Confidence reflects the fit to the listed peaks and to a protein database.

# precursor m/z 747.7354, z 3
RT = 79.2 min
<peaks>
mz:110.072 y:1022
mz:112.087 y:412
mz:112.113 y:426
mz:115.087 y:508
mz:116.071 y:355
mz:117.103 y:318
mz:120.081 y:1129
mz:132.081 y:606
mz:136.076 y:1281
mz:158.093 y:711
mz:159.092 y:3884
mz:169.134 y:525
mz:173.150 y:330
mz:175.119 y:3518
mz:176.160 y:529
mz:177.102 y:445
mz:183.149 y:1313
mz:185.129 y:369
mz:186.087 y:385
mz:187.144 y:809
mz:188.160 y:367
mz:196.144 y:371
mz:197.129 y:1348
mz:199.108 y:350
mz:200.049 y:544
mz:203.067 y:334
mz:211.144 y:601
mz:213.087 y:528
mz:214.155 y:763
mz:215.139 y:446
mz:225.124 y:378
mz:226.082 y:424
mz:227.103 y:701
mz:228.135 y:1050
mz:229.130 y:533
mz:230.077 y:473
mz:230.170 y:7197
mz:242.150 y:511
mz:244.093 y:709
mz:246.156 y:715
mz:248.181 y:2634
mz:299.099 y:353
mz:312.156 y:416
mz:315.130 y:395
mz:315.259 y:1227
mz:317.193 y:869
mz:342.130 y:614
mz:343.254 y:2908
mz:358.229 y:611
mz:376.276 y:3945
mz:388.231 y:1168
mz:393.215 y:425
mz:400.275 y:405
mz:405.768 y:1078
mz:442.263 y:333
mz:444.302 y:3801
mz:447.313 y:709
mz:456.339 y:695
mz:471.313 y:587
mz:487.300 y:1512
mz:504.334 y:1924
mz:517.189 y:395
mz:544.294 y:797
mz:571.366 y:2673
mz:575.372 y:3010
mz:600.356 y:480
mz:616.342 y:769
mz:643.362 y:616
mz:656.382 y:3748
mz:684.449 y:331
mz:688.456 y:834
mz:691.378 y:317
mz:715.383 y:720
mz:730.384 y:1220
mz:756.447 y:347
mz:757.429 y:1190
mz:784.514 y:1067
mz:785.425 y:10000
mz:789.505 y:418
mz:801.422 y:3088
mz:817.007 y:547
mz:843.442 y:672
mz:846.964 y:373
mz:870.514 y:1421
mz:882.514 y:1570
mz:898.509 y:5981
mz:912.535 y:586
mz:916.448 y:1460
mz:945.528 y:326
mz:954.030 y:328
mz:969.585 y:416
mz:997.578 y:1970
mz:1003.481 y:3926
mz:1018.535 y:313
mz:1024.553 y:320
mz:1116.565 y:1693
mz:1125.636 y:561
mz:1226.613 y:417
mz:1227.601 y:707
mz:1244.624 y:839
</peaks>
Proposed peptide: [TMT6plex]-LTPDELVQLSDANEVAAAR
P(correct): 99%
Modified residues: a TMT 6/10/11-plex tag on the N-terminus
Calculated mass: 2240.1851 Da
Share of listed intensity explained: 58%
Bonds covered: 17 of 18
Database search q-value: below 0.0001
Precursor neutral mass: 2240.184 Da
Order taken from the database: P3-D4
What each peak is: 112.087 = R-NH3 immonium; 158.093 = y1-NH3+; 175.119 = y1+; 186.087 = internal AN; 199.108 = internal TP; 203.067 = internal SD; 213.087 = internal PD; 214.155 = internal QL-CO; 226.082 = internal NE-H2O; 228.135 = internal VQ; 229.130 = y2-NH3+; 230.170 = tag ion; 242.150 = internal QL; 244.093 = internal NE; 246.156 = y2+; 315.130 = internal ANE; 315.259 = a1+; 317.193 = y3+; 342.130 = internal PDE; 343.254 = b1+; 388.231 = y4+; 444.302 = b2+; 487.300 = y5+; 616.342 = y6+; 656.382 = b4+; 730.384 = y7+; 757.429 = a5+; 785.425 = b5+; 801.422 = y8+; 870.514 = a6+; 898.509 = b6+; 916.448 = y9+; 969.585 = a7+; 997.578 = b7+; 1003.481 = y10+; 1116.565 = y11+; 1125.636 = b8+; 1226.613 = y12-H2O+; 1227.601 = y12-NH3+; 1244.624 = y12+

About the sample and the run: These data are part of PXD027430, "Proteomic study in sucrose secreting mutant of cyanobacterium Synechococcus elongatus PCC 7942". This sample is of Synechococcus elongatus PCC 7942 = FACHB-805 origin. Conditions of this sample: strain: PCC 7942. Protease used: trypsin. Instrument = Q Exactive HF.